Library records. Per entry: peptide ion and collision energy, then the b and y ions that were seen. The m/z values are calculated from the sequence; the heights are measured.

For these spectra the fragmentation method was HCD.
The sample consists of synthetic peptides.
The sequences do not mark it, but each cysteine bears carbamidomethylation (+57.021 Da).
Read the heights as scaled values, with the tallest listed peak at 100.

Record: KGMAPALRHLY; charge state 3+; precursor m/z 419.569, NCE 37
> 182.081, 41 (y1)
> 186.124, 7 (b2)
> 295.165, 13 (y2)
> 317.164, 7 (b3)
> 388.201, 43 (b4)
> 413.242, 18 (b8++)
> 432.224, 18 (y3)
> 435.253, 51 (y7++)
> 470.772, 8 (y8++)
> 481.771, 9 (b9++)
> 556.291, 6 (b6)
> 564.803, 2 (y10++)
> 588.325, 25 (y4)
> 669.375, 11 (b7)
> 701.409, 35 (y5)
> 772.446, 64 (y6)
> 825.476, 13 (b8)
> 869.499, 100 (y7)
> 940.536, 22 (y8)

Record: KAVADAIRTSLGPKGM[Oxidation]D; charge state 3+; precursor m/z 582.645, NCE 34
> 134.045, 9 (y1)
> 200.139, 45 (b2)
> 281.080, 27 (y2)
> 282.128, 2 (y5++)
> 299.208, 28 (b3)
> 338.102, 27 (y3)
> 370.245, 13 (b4)
> 413.251, 3 (b8++)
> 463.775, 2 (b9++)
> 466.197, 11 (y4)
> 485.272, 15 (b5)
> 507.291, 10 (b10++)
> 539.271, 7 (y10++)
> 563.249, 33 (y5)
> 563.833, 7 (b11++)
> 592.343, 25 (b12++)
> 595.814, 5 (y11++)
> 620.271, 41 (y6)
> 631.332, 42 (y12++)
> 640.870, 8 (b13++)
> 669.393, 32 (b7)
> 688.846, 29 (y13++)
> 704.917, 14 (b14++)
> 724.364, 89 (y14++)
> 773.898, 100 (y15++)
> 809.417, 100 (y16++)
> 820.387, 5 (y8)
> 921.435, 6 (y9)
> 1077.536, 5 (y10)
> 1126.658, 4 (b11)
> 1183.679, 5 (b12)
> 1261.657, 2 (y12)
> 1280.732, 6 (b13)

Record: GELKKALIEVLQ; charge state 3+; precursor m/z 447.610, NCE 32
> 147.076, 100 (y1)
> 187.071, 27 (b2)
> 260.160, 7 (y2)
> 300.155, 5 (b3)
> 370.737, 4 (b7++)
> 491.800, 15 (b9++)
> 541.334, 16 (b10++)
> 556.345, 5 (b5)
> 627.382, 9 (b6)
> 740.466, 20 (b7)
> 853.551, 15 (b8)
> 982.593, 15 (b9)
> 1081.662, 10 (b10)

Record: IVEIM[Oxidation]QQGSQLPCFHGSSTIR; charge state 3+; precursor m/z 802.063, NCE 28
> 175.119, 11 (y1)
> 213.160, 51 (b2)
> 342.202, 64 (b3)
> 379.201, 5 (y7++)
> 452.735, 4 (y8++)
> 455.286, 12 (b4)
> 476.283, 3 (y4)
> 532.751, 5 (y9++)
> 563.315, 5 (y5)
> 581.277, 100 (y10++)
> 602.322, 8 (b5)
> 620.336, 25 (y6)
> 637.819, 19 (y11++)
> 701.848, 4 (y12++)
> 730.380, 7 (b6)
> 745.364, 20 (y13++)
> 757.395, 19 (y7)
> 773.875, 68 (y14++)
> 837.904, 24 (y15++)
> 858.439, 11 (b7)
> 892.927, 11 (b15++)
> 901.934, 29 (y16++)
> 904.464, 9 (y8)
> 975.451, 45 (y17++)
> 1002.492, 4 (b9)
> 1008.469, 4 (b18++)
> 1031.994, 19 (y18++)
> 1064.494, 12 (y9)
> 1096.515, 28 (y19++)
> 1130.551, 5 (b10)
> 1146.049, 4 (y20++)
> 1161.547, 55 (y10)
> 1274.631, 8 (y11)

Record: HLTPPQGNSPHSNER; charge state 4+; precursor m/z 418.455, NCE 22
> 175.119, 4 (y1)
> 225.129, 8 (b4++)
> 251.150, 9 (b2)
> 273.655, 11 (b5++)
> 321.651, 3 (y5++)
> 337.685, 2 (b6++)
> 352.198, 39 (b3)
> 366.195, 1 (b7++)
> 370.178, 13 (y6++)
> 408.190, 4 (y11+++)
> 413.694, 9 (y7++)
> 440.541, 4 (y12+++)
> 449.251, 25 (b4)
> 470.715, 7 (y8++)
> 499.226, 100 (y9++)
> 505.237, 9 (y4)
> 546.303, 4 (b5)
> 563.255, 26 (y10++)
> 611.782, 27 (y11++)
> 642.295, 2 (y5)
> 739.348, 11 (y6)
> 997.445, 1 (y9)

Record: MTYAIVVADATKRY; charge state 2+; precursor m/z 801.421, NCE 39
> 182.081, 6 (y1)
> 233.095, 38 (b2)
> 338.182, 12 (y2)
> 396.159, 48 (b3)
> 466.277, 11 (y3)
> 467.196, 40 (b4)
> 567.325, 6 (y4)
> 568.327, 3 (y10++)
> 580.280, 3 (b5)
> 638.362, 100 (y5)
> 753.389, 22 (y6)
> 824.426, 51 (y7)
> 923.495, 74 (y8)
> 1022.563, 95 (y9)
> 1135.647, 40 (y10)
> 1206.684, 26 (y11)
> 1369.747, 9 (y12)
> 1470.795, 2 (y13)

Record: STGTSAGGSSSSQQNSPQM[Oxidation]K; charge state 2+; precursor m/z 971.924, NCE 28
> 519.260, 100 (y4)
> 606.292, 38 (y5)
> 706.300, 14 (b9)
> 720.334, 26 (y6)
> 848.393, 20 (y7)
> 877.884, 29 (y18++)
> 1063.484, 29 (y9)
> 1150.516, 26 (y10)
> 1237.548, 24 (y11)
> 1324.580, 24 (y12)
> 1381.601, 32 (y13)
> 1424.588, 22 (b16)
> 1438.623, 72 (y14)
> 1509.660, 22 (y15)

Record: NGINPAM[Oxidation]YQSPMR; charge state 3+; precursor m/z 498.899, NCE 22
> 172.072, 38 (b2)
> 175.119, 21 (y1)
> 285.156, 80 (b3)
> 399.199, 49 (b4)
> 403.212, 28 (y3)
> 490.244, 49 (y4)
> 548.749, 100 (y9++)
> 605.771, 67 (y10++)
> 781.366, 17 (y6)

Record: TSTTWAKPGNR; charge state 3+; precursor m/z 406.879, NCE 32
> 175.119, 45 (y1)
> 189.087, 15 (b2)
> 222.122, 12 (y4++)
> 346.183, 7 (y3)
> 414.727, 30 (y7++)
> 443.236, 100 (y4)
> 465.251, 23 (y8++)
> 515.775, 19 (y9++)
> 559.291, 16 (y10++)
> 571.331, 24 (y5)
> 642.368, 35 (y6)
> 828.448, 13 (y7)

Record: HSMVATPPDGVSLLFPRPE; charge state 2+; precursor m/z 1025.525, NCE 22
> 225.098, 15 (b2)
> 356.139, 7 (b3)
> 455.207, 21 (b4)
> 498.267, 10 (y4)
> 526.244, 24 (b5)
> 627.292, 60 (b6)
> 645.336, 9 (y5)
> 712.383, 10 (y13++)
> 724.345, 2 (b7)
> 758.420, 2 (y6)
> 798.425, 1 (y15++)
> 871.504, 1 (y7)
> 903.472, 4 (b17++)
> 913.479, 1 (y17++)
> 936.424, 9 (b9)
> 958.536, 5 (y8)
> 1092.514, 2 (b11)
> 1114.625, 16 (y10)
> 1229.652, 3 (y11)
> 1326.705, 6 (y12)
> 1405.714, 6 (b14)
> 1423.758, 100 (y13)
> 1524.806, 20 (y14)
> 1552.783, 5 (b15)
> 1595.843, 19 (y15)
> 1694.911, 5 (y16)
> 1825.952, 7 (y17)
> 1912.984, 3 (y18)